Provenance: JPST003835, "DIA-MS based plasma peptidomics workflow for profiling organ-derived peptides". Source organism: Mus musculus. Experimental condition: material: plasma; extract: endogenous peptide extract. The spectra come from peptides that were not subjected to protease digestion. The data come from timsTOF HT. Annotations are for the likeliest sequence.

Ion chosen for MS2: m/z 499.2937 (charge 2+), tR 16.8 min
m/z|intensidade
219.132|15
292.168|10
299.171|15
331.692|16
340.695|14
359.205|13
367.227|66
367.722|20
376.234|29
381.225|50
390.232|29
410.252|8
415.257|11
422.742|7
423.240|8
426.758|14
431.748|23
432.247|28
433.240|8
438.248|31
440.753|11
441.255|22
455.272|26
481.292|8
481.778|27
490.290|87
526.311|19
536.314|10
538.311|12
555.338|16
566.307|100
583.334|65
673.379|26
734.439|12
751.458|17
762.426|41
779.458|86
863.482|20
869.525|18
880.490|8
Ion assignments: 219.13 -> y2 +TV, 415.26 -> y4 +PV, 869.53 -> y8, 299.17 -> b3 +QGI, 455.27 -> b4 +R, 583.33 -> b5 +Q, 292.17 -> b5++, 340.70 -> b6++ +P, 779.46 -> b7 +V, 390.23 -> b7++, 880.49 -> b8 +T, 440.75 -> b8++, 426.76 -> y8-NH3++, 438.25 -> b4-NH3, 566.31 -> b5-NH3, 331.69 -> b6-H2O++, 762.43 -> b7-NH3, 381.23 -> b7-H2O++, 863.48 -> b8-NH3, 431.75 -> b8-H2O++, 432.25 -> b8-NH3++, 555.34 -> a5, 751.46 -> a7, 490.29 -> prec-H2O++
Possible identities:
* QGIRQPVTV (almost certain)
Modified residues: none
Formula: C43H76N14O13
Calculated monoisotopic mass: 996.5716 Da
Error: +1.2 ppm
Explained intensity: 72%
Bond coverage: 7 of 8
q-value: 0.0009
Organism: Mus musculus
Stretches of unproven order: G2-I3